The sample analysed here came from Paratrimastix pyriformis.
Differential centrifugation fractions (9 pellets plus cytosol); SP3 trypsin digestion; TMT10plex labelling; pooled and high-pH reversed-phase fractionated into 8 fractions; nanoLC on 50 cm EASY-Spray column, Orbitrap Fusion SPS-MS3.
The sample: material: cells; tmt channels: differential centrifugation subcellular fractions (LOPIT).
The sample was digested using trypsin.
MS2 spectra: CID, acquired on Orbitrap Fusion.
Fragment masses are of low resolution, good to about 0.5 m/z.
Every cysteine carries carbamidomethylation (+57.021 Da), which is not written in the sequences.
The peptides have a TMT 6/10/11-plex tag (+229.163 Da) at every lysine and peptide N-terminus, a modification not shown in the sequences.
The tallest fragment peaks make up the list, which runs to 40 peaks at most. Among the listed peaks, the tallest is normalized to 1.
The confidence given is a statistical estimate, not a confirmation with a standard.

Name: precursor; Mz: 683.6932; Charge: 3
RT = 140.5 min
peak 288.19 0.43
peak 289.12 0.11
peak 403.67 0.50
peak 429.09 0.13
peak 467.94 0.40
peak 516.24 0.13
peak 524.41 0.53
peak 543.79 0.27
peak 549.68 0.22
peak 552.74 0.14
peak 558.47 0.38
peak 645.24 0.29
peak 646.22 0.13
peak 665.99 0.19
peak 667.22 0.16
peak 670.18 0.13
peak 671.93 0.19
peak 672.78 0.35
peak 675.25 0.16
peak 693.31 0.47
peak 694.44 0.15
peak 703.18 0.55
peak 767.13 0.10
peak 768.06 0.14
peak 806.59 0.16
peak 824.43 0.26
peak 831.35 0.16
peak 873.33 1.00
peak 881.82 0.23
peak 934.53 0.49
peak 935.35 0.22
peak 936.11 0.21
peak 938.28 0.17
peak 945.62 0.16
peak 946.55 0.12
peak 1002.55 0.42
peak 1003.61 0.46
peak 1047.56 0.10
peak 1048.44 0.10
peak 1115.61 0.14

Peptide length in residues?
The peptide is 15 residues long.

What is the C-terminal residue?
Arginine, written R.

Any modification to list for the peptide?
No, none to report.

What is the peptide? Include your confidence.
ANYDLQIGNWELDIR [99%]

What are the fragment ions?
[(703.18, "b(10)++"), (524.41, "b(7)++"), (934.53, "b(6)"), (693.31, "b(4)"), (288.19, "y(2)"), (1002.55, "y(8)"), (467.94, "b(6)++"), (558.47, "y(9)++"), (645.24, "y(5)"), (543.79, "b(8)-H2O++"), (881.82, "b(13)++"), (935.35, "b(6) isotope"), (938.28, "b(14)++"), (675.25, "b(4)-H2O"), (806.59, "b(5)"), (831.35, "y(6)"), (945.62, "y(7)"), (694.44, "b(4) isotope"), (552.74, "b(8)++"), (1115.61, "y(9)"), (516.24, "y(4)"), (646.22, "y(5) isotope"), (946.55, "y(7) isotope"), (1047.56, "b(7)")]

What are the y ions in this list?
y2, y4, y5, y6, y7, y8 and y9.